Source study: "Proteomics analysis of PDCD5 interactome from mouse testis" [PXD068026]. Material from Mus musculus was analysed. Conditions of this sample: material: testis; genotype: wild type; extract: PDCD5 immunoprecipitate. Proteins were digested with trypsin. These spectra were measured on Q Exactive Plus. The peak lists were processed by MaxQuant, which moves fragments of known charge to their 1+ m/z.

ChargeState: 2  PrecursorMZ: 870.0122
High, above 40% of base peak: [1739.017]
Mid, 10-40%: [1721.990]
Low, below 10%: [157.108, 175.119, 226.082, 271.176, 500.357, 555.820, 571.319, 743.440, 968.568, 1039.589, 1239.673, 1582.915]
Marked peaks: 157.108 [y1-18] | 175.119 [y1] | 271.176 [y2-17] | 500.357 [y4] | 555.820 [b11^2] | 968.568 [b9] | 1039.589 [b10] | 1239.673 [b12] | 1582.915 [y15] | 1739.017 [precursor]
Suggested sequence: RQVLLSAAEAAEVILR [90%]
Modified residues: none
Theoretical neutral mass: 1738.0101 Da
Explained intensity: 85%
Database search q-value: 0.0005
Taxon: Mus musculus
Observed mass: 1738.010 Da